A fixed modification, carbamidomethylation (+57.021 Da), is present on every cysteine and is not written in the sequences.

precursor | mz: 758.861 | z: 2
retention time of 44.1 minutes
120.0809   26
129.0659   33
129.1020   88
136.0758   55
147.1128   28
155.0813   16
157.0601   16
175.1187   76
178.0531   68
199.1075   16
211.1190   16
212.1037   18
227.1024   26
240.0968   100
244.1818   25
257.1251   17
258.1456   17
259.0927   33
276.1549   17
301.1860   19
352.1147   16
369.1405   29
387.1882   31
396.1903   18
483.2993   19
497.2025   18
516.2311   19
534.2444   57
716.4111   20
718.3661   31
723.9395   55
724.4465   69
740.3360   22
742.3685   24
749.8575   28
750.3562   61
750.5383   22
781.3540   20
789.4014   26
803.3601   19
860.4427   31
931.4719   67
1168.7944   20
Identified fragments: [(147.1128, "y1"), (276.1549, "y2"), (534.2444, "y4"), (718.3661, "y6"), (789.4014, "y7"), (860.4427, "y8"), (931.4719, "y9"), (257.1251, "b2"), (129.1020, "y1-H2O"), (258.1456, "y2-H2O"), (387.1882, "y3-H2O"), (516.2311, "y4-H2O"), (240.0968, "b2-NH3"), (369.1405, "b3-NH3"), (497.2025, "b4-H2O"), (781.3540, "b8-H2O"), (749.8575, "parent-H2O++"), (750.3562, "parent-NH3++"), (259.0927, "EE internal")]
Suggested sequence: QQEEAAAAAIEEEK (confidence 99%)
Theoretical neutral mass: 1515.7053 Da
Explained intensity: 50%
Cleavages seen: 8 of 13

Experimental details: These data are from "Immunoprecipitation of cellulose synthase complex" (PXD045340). Sampled organism(s): Arabidopsis thaliana. Recorded for this sample: material: seedlings; genotype: expressing LTi6b-GFP; treatment: control bait LTi6b-GFP; time: 10 days old; extract: GFP-Trap immunoprecipitation, on-bead trypsin digest. The digest was prepared with trypsin. These are HCD spectra acquired on Q Exactive.